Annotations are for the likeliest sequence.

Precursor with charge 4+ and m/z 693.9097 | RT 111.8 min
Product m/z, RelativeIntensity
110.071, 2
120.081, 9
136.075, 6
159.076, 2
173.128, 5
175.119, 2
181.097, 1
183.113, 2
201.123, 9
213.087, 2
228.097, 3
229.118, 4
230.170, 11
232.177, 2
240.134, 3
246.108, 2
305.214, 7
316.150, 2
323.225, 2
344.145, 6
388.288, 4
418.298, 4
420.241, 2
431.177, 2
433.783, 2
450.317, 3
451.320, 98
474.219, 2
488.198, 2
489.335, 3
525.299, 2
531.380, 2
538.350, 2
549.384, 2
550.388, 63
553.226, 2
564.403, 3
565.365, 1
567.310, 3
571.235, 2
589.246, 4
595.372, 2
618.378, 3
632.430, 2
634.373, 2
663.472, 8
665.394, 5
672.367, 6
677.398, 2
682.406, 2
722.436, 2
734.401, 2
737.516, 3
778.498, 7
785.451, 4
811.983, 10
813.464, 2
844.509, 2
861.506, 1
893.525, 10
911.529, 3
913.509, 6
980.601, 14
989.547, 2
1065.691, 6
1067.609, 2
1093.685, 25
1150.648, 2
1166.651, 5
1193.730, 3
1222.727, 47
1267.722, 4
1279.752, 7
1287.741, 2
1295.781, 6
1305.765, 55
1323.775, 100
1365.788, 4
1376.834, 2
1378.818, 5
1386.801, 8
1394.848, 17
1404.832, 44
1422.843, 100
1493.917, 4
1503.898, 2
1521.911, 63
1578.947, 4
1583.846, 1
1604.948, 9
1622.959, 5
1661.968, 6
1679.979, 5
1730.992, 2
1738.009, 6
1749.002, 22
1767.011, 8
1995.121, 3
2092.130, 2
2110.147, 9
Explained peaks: 451.320 = y(1) +K(+304.21), 550.388 = y(2) +V, 663.472 = y(3) +L, 778.498 = y(4) +D, 893.525 = y(5) +D, 737.516 = b(1) +(+304.21)-K(+304.21), 433.783 = b(2)(2+) +E, 980.601 = b(3) +N, 1093.685 = b(4) +I, 1222.727 = b(5) +E, 1323.775 = b(6) +T, 1422.843 = b(7) +V, 1521.911 = b(8) +V, 1622.959 = b(9) +T, 811.983 = b(9)(2+), 1679.979 = b(10) +G, 1767.011 = b(11) +S, 1995.121 = b(13) +LD, 2110.147 = b(14) +D, 1305.765 = b(6)-H2O, 1404.832 = b(7)-H2O, 1503.898 = b(8)-H2O, 1604.948 = b(9)-H2O, 1661.968 = b(10)-H2O, 1749.002 = b(11)-H2O, 989.547 = b(13)-NH3(2+), 2092.130 = b(14)-H2O, 1065.691 = a(4), 1295.781 = a(6), 1394.848 = a(7), 1493.917 = a(8), 159.076 = int. TG, 173.128 = int. TV-CO, 183.113 = int. TV-H2O, 201.123 = int. TV, 228.097 = int. TGS-H2O, 229.118 = int. LD, 246.108 = int. TGS, 316.150 = int. SLD, 344.145 = int. LDD, 431.177 = int. SLDD, 305.214 = whole tag
Best candidate: (+304.21)-K(+304.21)ENIETVVTGSLDDLVK(+304.21)
Match confidence: very high
Mods: a TMTpro tag on the N-terminus, a TMTpro tag on K1 and a TMTpro tag on K17
Chemical formula: C104[13C]21H213N23[15N]6O39
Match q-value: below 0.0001
Organism: Mus musculus
Precursor neutral mass: 2771.610 Da
Order taken from the database: none

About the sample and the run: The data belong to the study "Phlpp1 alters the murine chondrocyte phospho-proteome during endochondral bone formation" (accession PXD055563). The sample material stems from Mus musculus. Experimental condition: material: chondrocytes; extract: total protein (unenriched); fraction: 05. Proteolytic enzyme: trypsin. MS/MS acquired on Orbitrap Fusion Lumos.